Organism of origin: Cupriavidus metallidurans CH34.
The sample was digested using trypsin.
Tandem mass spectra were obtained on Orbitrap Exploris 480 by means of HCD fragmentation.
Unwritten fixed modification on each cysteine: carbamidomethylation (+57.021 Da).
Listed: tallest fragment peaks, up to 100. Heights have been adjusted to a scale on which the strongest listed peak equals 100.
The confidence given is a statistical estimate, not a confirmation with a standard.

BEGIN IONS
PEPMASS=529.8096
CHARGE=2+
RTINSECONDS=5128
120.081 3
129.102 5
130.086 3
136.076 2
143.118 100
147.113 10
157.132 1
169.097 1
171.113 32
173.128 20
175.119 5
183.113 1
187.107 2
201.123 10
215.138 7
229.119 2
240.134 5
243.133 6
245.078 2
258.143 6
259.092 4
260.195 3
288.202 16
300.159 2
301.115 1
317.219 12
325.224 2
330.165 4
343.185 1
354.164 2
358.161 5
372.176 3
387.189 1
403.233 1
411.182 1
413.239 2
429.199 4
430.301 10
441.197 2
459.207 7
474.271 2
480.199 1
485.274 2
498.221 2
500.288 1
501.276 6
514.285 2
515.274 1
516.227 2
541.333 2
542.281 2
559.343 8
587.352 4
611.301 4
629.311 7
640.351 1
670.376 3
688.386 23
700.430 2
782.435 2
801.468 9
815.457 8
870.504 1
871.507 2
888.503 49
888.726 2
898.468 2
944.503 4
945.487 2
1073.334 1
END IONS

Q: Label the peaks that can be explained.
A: 147.113 y1 +K, 260.195 y2 +I, 317.219 y3 +G, 430.301 y4 +L, 559.343 y5 +E, 688.386 y6 +E, 801.468 y7 +L, 888.503 y8 +S, 171.113 b2 +AV, 258.143 b3 +S, 629.311 b6 +LEE, 129.102 y1-H2O, 130.086 y1-NH3, 541.333 y5-H2O, 670.376 y6-H2O, 240.134 b3-H2O, 611.301 b6-H2O, 143.118 a2, 169.097 int(VS-H2O), 173.128 int(SL-CO), 183.113 int(SL-H2O), 187.107 int(VS), 201.123 int(SL), 215.138 int(LE-CO), 243.133 int(LE), 259.092 int(EE), 330.165 int(SLE), 354.164 int(LEE-H2O), 372.176 int(LEE), 413.239 int(ELGI), 429.199 int(EELG), 459.207 int(SLEE)

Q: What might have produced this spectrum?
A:
1) AVSLEELGIK	0.99

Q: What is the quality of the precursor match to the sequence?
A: The computed m/z is 529.8082; the error is therefore +2.6 ppm.

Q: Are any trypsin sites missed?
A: There are none.

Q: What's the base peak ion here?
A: m/z 143.118: a2, the first 2 residues (AV), charge 1+, minus CO.

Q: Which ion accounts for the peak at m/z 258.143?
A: The peak at m/z 258.143 comes from b3, that is, the first 3 residues (AVS), charge 1+.